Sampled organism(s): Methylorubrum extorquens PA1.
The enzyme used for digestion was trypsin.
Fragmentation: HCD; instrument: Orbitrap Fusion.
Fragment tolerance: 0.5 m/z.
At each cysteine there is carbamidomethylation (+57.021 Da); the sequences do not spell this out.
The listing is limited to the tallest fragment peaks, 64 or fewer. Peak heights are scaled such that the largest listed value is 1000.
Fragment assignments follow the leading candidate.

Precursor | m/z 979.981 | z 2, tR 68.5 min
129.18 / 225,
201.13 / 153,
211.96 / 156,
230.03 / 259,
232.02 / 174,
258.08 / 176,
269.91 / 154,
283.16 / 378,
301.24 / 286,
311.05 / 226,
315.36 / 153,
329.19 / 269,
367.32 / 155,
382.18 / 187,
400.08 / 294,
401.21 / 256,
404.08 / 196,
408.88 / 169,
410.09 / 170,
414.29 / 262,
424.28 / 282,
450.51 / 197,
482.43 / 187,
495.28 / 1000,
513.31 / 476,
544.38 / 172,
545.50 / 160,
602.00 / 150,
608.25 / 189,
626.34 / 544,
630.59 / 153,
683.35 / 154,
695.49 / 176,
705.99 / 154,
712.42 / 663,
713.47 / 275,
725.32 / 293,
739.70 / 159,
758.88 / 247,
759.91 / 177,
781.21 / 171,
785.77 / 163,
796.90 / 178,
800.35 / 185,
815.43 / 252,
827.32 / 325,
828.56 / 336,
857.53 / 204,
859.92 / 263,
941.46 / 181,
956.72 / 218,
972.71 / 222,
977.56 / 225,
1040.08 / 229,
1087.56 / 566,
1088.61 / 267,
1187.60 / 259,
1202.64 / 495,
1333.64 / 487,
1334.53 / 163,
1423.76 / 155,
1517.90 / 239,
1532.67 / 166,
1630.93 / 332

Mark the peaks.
{"827.32": "y7", "1087.56": "y9", "544.38": "y9²⁺", "1202.64": "y10", "602.00": "y10²⁺", "1333.64": "y11", "1517.90": "y13", "1630.93": "y14", "230.03": "b3", "329.19": "b4", "513.31": "b6", "626.34": "b7", "211.96": "b3-H2O", "311.05": "b4-H2O", "424.28": "b5-H2O", "495.28": "b6-H2O", "608.25": "b7-H2O", "301.24": "a4", "414.29": "a5", "129.18": "b2 or y1-H2O", "1088.61": "y9 13C", "1334.53": "y11 13C"}

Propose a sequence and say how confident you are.
1. GATVIAIMDPYGHEDELK [0.99]

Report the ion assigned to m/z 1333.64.
m/z 1333.64 is assigned as y11, that is, the last 11 residues (MDPYGHEDELK), charge 1+.

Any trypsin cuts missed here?
No site was missed.

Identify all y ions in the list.
y7, y9, y10, y11, y13 and y14.

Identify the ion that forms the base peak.
Ion b6-H2O is the peak at m/z 495.28: the first 6 residues (GATVIA), charge 1+ after loss of water.